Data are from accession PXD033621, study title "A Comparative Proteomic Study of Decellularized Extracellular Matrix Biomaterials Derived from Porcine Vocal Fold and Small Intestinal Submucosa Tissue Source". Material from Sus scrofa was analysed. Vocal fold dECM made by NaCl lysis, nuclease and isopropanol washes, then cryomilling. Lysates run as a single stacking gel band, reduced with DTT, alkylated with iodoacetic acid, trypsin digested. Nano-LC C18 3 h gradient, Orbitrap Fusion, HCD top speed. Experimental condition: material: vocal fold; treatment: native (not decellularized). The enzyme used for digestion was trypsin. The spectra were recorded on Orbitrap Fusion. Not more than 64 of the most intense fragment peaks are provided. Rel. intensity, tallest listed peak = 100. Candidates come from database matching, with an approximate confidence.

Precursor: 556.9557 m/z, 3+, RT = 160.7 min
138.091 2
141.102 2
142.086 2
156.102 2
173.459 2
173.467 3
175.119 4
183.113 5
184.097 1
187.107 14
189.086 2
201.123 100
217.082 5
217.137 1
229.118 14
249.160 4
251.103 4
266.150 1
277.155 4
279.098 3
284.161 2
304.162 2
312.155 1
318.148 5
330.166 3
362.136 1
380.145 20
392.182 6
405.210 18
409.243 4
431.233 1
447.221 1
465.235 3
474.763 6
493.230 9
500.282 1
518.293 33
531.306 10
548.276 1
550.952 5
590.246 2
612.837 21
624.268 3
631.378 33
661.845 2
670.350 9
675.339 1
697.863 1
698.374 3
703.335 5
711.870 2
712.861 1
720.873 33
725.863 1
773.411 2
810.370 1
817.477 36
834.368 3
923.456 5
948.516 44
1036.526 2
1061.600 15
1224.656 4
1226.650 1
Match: DLTDYLMK(cm)ILTER
Assignment confidence: favoured
What each peak is: 175.119: y(1) | 189.086: internal-TD-CO | 201.123: a(2) | 217.082: internal-TD | 229.118: b(2) | 249.160: internal-YL-CO | 251.103: internal-DY-CO | 277.155: internal-YL | 279.098: internal-DY | 304.162: y(2) | 312.155: b(3)-H2O | 318.148: internal-MK(cm) | 330.166: b(3) | 362.136: internal-TDY-H2O | 380.145: internal-TDY | 392.182: internal-DYL | 405.210: y(3) | 409.243: y(6)^2 | 431.233: internal-LMK(cm) | 474.763: y(7)^2 | 493.230: internal-LTDY | 500.282: y(4)-H2O | 518.293: y(4) | 531.306: y(8)^2 | 550.952: precursor-H2O^3 | 590.246: b(5)-H2O | 612.837: y(9)^2 | 631.378: y(5) | 670.350: y(10)^2 | 703.335: b(6)-H2O | 711.870: y(11)-H2O^2 | 720.873: y(11)^2 | 817.477: y(6) | 834.368: b(7)-H2O | 948.516: y(7) | 1061.600: y(8) | 1224.656: y(9)